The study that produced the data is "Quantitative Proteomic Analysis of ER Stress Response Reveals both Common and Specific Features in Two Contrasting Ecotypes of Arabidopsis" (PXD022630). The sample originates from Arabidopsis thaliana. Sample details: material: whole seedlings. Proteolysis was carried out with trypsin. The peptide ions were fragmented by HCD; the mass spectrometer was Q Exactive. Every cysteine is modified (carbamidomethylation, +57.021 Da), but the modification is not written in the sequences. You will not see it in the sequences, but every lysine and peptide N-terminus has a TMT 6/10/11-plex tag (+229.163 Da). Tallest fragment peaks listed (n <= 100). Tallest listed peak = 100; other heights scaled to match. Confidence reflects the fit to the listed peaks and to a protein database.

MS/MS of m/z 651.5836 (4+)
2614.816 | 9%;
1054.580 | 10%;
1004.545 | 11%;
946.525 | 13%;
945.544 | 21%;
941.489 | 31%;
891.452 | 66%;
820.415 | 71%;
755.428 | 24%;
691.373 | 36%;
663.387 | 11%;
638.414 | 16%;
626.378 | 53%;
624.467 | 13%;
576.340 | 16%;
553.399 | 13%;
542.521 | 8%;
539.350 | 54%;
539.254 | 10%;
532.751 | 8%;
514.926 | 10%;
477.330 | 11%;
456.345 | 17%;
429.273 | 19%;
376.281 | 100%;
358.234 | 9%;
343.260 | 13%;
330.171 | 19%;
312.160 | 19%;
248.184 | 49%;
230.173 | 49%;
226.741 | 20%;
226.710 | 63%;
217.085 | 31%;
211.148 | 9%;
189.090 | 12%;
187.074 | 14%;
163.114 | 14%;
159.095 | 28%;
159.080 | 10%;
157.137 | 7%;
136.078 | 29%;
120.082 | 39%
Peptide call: QAFDEAISELDTLGEESYK
Chance of being right: 0.90
Not ruled out: -
Mods: only the fixed ones | Error: -0.1 ppm | Explained intensity: 66% | Bond coverage: 13 of 18 | Order not fixed by the main ion series: S8-T12, G14-E15
Peak assignments: 120.08: F immonium | 136.08: Y immonium | 159.08: internal GE-CO | 187.07: internal GE | 189.09: internal SE-CO | 217.09: internal SE | 230.17: tag ion | 312.16: internal ISE-H2O | 330.17: internal ISE | 358.23: b1 | 376.28: y1 | 429.27: b2 | 539.35: y2 | 576.34: b3 | 626.38: y3 | 691.37: b4 | 755.43: y4 | 820.42: b5 | 891.45: b6 | 941.49: y6 | 1004.55: b7 | 1054.58: y7